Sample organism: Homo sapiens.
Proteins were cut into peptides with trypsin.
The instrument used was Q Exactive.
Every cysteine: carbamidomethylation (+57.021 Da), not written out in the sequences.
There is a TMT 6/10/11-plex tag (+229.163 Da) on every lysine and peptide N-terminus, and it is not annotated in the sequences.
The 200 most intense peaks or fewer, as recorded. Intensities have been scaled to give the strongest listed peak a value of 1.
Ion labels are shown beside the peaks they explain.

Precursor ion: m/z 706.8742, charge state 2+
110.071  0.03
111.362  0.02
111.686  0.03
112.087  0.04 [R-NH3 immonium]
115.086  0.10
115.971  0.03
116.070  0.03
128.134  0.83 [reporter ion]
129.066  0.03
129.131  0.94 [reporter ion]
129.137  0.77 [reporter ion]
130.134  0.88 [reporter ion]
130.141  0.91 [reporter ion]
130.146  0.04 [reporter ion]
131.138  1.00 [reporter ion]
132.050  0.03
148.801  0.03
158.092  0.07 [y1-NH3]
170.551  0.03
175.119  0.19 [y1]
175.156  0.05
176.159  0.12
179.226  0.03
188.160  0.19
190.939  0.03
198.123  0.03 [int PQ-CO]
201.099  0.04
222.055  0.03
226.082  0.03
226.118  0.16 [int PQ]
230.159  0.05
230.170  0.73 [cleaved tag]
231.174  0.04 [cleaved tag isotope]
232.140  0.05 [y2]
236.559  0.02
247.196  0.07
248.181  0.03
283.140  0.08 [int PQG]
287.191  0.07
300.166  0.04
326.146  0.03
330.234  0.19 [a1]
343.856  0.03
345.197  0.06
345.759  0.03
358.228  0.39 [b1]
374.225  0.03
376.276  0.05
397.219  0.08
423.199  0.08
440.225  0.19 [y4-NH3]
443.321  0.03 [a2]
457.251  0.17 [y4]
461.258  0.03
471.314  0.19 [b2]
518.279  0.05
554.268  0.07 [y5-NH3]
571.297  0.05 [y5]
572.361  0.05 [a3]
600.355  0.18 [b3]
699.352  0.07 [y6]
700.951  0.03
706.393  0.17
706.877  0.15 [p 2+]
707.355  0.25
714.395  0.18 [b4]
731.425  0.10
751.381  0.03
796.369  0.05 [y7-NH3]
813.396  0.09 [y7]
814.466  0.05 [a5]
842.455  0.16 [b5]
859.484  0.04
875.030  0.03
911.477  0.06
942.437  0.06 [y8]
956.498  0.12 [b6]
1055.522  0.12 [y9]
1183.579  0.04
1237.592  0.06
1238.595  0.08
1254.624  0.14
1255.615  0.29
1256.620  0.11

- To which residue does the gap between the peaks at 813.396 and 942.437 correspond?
  Measured gap 129.041 versus residue mass 129.043: a match to glutamate (E).

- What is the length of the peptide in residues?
  10 residues long.

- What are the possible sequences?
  {"QLENQNPQGR": "confident"}

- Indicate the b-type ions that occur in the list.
  b1, b2, b3, b4, b5 and b6.